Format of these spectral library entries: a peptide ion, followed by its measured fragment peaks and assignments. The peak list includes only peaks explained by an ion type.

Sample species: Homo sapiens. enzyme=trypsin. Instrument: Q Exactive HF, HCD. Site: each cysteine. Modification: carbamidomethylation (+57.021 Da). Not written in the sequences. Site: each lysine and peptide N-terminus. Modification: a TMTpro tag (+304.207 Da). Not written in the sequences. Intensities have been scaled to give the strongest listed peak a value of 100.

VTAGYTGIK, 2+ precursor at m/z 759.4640
305.215 = 41% [tag ion],
376.288 = 44% [a(1)],
404.283 = 100% [b(1)],
451.320 = 77% [y(1)],
505.331 = 31% [b(2)],
548.374 = 16% [a(3)],
564.405 = 13% [y(2)],
576.369 = 27% [b(3)],
621.426 = 40% [y(3)],
633.390 = 23% [b(4)],
722.475 = 36% [y(4)],
750.455 = 8% [precursor-H2O 2+],
768.458 = 16% [a(5)],
778.447 = 8% [b(5)-H2O],
796.455 = 29% [b(5)],
897.501 = 22% [b(6)],
942.560 = 26% [y(6)],
954.521 = 28% [b(7)],
1013.596 = 18% [y(7)],
1039.615 = 8% [a(8)],
1067.608 = 25% [b(8)],
1114.644 = 39% [y(8)]
Confidence in the match: confident

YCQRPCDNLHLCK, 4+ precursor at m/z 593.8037
110.072 = 100% [imm. H],
305.214 = 11% [tag ion],
451.320 = 53% [y(1)],
468.278 = 9% [b(1)],
611.351 = 43% [y(2)],
642.794 = 14% [b(7) 2+],
699.815 = 29% [b(8) 2+],
724.437 = 20% [y(3)],
824.884 = 6% [b(10) 2+]
Confidence in the match: confident

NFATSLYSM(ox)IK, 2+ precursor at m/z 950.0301
305.214 = 30% [tag ion],
419.257 = 56% [b(1)],
451.320 = 100% [y(1)],
538.335 = 17% [a(2)],
564.404 = 32% [y(2)],
566.326 = 39% [b(2)],
637.363 = 47% [b(3)],
647.441 = 21% [y(3)-CH4SO],
734.474 = 37% [y(4)-CH4SO],
738.405 = 31% [b(4)],
798.473 = 14% [y(4)],
807.434 = 19% [b(5)-H2O],
825.443 = 38% [b(5)],
897.538 = 34% [y(5)-CH4SO],
910.533 = 11% [a(6)],
918.032 = 90% [precursor-CH4SO 2+],
920.517 = 22% [b(6)-H2O],
938.527 = 41% [b(6)],
1010.620 = 15% [y(6)-CH4SO],
1097.654 = 16% [y(7)-CH4SO],
1101.591 = 38% [b(7)],
1188.624 = 25% [b(8)],
1198.703 = 11% [y(8)-CH4SO]
Confidence in the match: confident